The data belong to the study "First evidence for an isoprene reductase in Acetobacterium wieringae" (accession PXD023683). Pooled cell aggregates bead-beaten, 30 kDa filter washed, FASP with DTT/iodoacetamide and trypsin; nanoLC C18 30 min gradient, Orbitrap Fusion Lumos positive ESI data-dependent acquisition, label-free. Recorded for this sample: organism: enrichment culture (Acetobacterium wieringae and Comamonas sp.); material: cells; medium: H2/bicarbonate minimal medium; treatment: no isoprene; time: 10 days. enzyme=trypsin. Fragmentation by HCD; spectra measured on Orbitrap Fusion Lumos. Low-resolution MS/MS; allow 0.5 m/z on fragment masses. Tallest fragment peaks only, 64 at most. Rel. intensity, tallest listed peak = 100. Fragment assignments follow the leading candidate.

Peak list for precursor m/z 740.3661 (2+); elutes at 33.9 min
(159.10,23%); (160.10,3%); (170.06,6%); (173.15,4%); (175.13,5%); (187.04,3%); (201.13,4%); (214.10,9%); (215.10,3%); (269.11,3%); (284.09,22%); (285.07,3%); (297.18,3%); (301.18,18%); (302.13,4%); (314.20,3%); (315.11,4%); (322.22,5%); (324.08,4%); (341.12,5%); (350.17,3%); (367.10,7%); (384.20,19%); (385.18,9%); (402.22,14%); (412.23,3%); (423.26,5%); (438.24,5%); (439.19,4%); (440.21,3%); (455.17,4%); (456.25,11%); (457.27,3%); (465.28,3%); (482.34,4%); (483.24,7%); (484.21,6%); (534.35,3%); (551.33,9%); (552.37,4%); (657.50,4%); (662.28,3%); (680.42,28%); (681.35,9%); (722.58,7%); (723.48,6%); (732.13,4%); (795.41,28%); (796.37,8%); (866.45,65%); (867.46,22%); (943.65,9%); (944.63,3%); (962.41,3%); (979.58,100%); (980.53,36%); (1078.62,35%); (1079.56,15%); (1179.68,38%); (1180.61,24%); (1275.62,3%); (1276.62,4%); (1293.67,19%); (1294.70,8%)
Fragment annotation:
  175.13 y1
  322.22 y2
  423.26 y3
  551.33 y4
  680.42 y5
  795.41 y6
  866.45 y7
  979.58 y8
  1078.62 y9
  1179.68 y10
  1293.67 y11
  301.18 b2
  402.22 b3
  534.35 y4-17
  662.28 y5-18
  962.41 y8-17
  1275.62 y11-18
  1276.62 y11-17
  284.09 b2-17
  384.20 b3-18
  483.24 b4-18
  657.50 a6
  552.37 y4 iso1
  681.35 y5 iso1
  796.37 y6 iso1
  867.46 y7 iso1
  980.53 y8 iso1
  1079.56 y9 iso1
  1180.61 y10 iso1
  1294.70 y11 iso1
Sequence: WNTVLADEQTFR - 0.99
Molecular formula: C66H98N18O21
Calculated mass: 1478.7154 Da
Error: +1.5 ppm
Share of listed intensity explained: 76%
Bond coverage: 11 of 11
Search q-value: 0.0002